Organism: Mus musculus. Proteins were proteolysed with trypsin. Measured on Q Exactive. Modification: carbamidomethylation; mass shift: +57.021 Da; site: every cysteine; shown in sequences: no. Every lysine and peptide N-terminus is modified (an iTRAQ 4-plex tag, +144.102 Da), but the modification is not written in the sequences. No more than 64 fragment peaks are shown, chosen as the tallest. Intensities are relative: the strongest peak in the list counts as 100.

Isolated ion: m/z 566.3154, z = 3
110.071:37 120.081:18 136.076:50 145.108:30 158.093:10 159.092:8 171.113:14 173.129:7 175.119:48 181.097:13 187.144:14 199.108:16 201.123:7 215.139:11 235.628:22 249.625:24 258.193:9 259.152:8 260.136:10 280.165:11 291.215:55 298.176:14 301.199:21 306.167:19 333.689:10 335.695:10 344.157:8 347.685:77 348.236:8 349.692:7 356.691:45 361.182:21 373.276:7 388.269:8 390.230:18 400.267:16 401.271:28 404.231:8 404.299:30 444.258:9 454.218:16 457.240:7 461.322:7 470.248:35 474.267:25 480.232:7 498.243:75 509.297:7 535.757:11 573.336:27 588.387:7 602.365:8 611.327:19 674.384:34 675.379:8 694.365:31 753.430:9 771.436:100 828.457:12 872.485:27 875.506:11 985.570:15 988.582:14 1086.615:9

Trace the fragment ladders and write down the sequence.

In neutral form, the 3+ precursor at m/z 566.3154 has a mass of 1695.924 Da.

With water plus a proton (19.018) as the starting point, the y ladder from the C-terminus reads:
y1 175.119: +156.101 = R
y ion 474.267: +299.148 = a gap consistent with L/I + W
y ion 573.336: +99.069 = V
y ion 674.384: +101.048 = T
y ion 771.436: +97.052 = P
y ion 872.485: +101.049 = T
y ion 985.570: +113.085 = L/I
y ion 1086.615: +101.045 = T
Last y ion to whole peptide (MH+): 610.32 = a gap, left open

From a start of one proton (1.007), the b ions read from the N-terminal end:
b1 260.136: +259.129 = D with the terminal +144.10
b2 361.182: +101.046 = T
b3 498.243: +137.061 = H
b4 611.327: +113.084 = L/I

These singly charged ions give only part of the sequence: DTHLTLTPTV{299.148}R. Mass does not tell L from I, so L stands for either.

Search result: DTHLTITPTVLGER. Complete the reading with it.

The gap of 299.148 is LGE, calculated 299.148.
The peptide's calculated mass is 1695.928 Da.

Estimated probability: 0.99
Peak identities: immonium H at 110.07; intact tag at 145.11; y1-NH3 at 158.09; internal LG at 171.11; internal TV-CO at 173.13; y1 at 175.12; y3²⁺ at 181.10; internal LT-CO at 187.14; internal TP at 199.11; internal TV at 201.12; internal LT at 215.14; b3²⁺ at 249.63; b1 at 260.14; internal PTV-H2O at 280.17; internal PTV at 298.18; b4²⁺ at 306.17; y3-NH3 at 344.16; b5-H2O²⁺ at 347.69; b5²⁺ at 356.69; b2 at 361.18; b6-H2O²⁺ at 404.23; y4-NH3 at 457.24; a3 at 470.25; y4 at 474.27; b3-H2O at 480.23; b3 at 498.24; y5 at 573.34; b4 at 611.33; y6 at 674.38; b5-H2O at 694.37; y7-H2O at 753.43; y7 at 771.44; y8 at 872.49; y9 at 985.57; y10 at 1086.62